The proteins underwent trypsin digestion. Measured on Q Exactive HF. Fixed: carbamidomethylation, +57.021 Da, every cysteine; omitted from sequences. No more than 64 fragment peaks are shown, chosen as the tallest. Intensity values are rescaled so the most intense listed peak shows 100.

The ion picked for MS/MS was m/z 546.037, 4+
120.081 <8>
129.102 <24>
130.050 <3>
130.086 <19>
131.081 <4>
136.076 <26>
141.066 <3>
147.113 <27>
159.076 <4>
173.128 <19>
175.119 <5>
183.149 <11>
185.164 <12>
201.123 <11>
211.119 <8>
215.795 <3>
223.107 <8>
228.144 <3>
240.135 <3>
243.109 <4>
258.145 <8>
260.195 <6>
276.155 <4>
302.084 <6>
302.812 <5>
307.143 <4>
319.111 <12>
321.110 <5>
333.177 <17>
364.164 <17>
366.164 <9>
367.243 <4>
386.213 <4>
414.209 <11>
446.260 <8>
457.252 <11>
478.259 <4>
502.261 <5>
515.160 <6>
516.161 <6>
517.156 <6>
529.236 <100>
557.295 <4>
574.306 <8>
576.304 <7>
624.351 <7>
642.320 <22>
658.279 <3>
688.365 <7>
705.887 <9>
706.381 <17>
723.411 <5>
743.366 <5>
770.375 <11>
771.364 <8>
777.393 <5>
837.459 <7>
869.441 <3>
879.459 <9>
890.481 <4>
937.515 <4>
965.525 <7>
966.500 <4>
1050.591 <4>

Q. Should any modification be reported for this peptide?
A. No, nothing to report.

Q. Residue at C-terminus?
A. K (lysine).

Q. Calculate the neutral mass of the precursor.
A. It comes to 2180.119 Da, via (m/z − 1.00728) × 4.

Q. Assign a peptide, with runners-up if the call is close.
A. {"ARGEDIEPLRQEVNQLGEK": "very high"}

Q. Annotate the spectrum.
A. 529.236 -> b5, 147.113 -> y1, 129.102 -> y1-H2O, 642.320 -> b6, 130.086 -> y1-NH3, 333.177 -> y3, 414.209 -> b4, 705.887 -> y12(2+), 771.364 -> b7, 258.145 -> y2-H2O, 211.119 -> b2-NH3, 446.260 -> y4, 688.365 -> y6, 723.411 -> int(PLRQEV), 743.366 -> a7, 557.295 -> y5-NH3, 276.155 -> y2, 386.213 -> a4, 243.109 -> int(NQ), 367.243 -> int(PLR), 228.144 -> b2

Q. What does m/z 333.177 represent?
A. The signal at m/z 333.177 is annotated y3: the last 3 residues (GEK), charge 1+.